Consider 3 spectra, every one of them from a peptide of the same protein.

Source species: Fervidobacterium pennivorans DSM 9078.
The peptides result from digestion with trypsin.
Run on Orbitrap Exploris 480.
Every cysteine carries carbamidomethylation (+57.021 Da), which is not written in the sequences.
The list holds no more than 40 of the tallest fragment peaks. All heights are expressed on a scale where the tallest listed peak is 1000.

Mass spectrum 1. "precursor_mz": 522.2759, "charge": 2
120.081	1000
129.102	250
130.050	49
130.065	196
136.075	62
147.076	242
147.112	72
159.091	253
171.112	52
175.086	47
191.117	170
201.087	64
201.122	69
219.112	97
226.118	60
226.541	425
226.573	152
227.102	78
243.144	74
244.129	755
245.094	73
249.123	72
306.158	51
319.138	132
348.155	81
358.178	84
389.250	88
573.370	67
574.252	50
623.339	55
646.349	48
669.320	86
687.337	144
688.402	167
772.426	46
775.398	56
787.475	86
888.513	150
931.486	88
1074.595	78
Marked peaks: 147.08 y1; 244.13 y2; 358.18 b3; 687.34 b6; 130.05 y1-NH3; 226.12 y2-H2O; 227.10 y2-NH3; 623.34 b6-CH4SO; 669.32 b6-H2O; 574.25 int(PM(+15.99)LSE)
Leading candidate: IPM(+15.99)LSEIPQ
Reliability: very high, 98%

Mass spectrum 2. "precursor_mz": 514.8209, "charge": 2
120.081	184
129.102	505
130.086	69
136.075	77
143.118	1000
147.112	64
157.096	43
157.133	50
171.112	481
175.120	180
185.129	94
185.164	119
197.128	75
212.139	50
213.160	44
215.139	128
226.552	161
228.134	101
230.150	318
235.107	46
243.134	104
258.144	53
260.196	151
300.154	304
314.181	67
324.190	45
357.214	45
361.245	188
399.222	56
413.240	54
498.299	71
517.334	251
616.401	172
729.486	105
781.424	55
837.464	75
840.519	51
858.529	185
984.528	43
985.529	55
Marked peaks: 260.20 y2; 361.25 y3; 517.33 y5; 616.40 y6; 729.49 y7; 858.53 y8; 171.11 b2; 300.15 b3; 413.24 b4; 840.52 y8-H2O; 143.12 a2; 129.10 int(VG-CO); 157.10 int(VG); 185.16 int(LV-CO); 212.14 int(TK-H2O); 213.16 int(LV); 215.14 int(IE-CO); 230.15 int(TK); 243.13 int(IE); 258.14 int(GVT); 357.21 int(VGVT); 399.22 int(ELVG)
Leading candidate: GIELVGVTKL
Reliability: very high, 99%

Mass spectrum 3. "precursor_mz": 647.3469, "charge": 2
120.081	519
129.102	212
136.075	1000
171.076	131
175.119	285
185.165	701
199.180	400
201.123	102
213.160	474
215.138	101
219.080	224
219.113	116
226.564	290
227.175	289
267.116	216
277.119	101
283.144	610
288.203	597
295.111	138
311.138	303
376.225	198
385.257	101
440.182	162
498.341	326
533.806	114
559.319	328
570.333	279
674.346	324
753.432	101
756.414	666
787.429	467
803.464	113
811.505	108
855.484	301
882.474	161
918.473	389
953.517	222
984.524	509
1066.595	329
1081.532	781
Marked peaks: 175.12 y1; 288.20 y2; 559.32 y5; 674.35 y6; 787.43 y7; 918.47 y8; 1081.53 y9; 213.16 b2; 376.23 b3; 185.17 a2; 267.12 int(YM-CO); 295.11 int(YM); 136.08 immonium Y
Leading candidate: IVYMIDVGDLR
Reliability: very high, 99%

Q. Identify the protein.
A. Amino acid racemase (Ferpe_0789, H9UBL2).

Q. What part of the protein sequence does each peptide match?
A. GIELVGVTKL (33-42), IPMLSEIPQ (86-94), IVYMIDVGDLR (126-136).

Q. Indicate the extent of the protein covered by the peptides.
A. 30 out of 362 residues (8%).